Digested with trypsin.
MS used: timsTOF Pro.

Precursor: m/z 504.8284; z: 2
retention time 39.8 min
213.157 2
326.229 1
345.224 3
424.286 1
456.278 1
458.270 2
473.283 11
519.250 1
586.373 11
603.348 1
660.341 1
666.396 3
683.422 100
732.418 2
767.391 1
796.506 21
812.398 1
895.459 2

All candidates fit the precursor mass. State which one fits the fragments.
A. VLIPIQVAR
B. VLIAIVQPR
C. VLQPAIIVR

A, i.e. VLIPIQVAR. Matches among the b and y ions: 6 for A, 3 for B and 2 for C.

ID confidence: confident
Assigned peaks: 345.224 = y_3, 473.283 = y_4, 586.373 = y_5, 683.422 = y_6, 796.506 = y_7, 213.157 = b_2, 666.396 = y_6-NH3